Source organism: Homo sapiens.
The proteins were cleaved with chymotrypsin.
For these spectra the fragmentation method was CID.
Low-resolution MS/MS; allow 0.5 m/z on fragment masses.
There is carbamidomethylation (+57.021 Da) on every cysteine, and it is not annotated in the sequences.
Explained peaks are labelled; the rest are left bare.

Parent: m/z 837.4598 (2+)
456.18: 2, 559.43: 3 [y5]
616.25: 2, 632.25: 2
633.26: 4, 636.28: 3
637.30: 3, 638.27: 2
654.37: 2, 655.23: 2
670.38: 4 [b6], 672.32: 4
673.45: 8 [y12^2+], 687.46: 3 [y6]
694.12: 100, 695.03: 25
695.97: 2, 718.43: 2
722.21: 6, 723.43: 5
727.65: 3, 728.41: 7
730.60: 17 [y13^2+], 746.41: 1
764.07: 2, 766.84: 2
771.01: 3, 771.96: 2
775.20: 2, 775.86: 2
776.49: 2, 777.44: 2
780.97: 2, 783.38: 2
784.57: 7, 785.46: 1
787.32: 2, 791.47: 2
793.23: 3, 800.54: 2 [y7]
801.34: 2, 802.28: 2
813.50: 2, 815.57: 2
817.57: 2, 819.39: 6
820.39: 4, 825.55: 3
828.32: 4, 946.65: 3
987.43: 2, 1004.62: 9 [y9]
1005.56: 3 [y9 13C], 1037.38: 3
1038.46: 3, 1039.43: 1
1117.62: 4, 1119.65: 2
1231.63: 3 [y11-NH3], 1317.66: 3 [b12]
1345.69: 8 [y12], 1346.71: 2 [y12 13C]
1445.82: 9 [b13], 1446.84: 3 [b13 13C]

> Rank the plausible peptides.
TINPEDGFIKTTKPL (confident, 99%)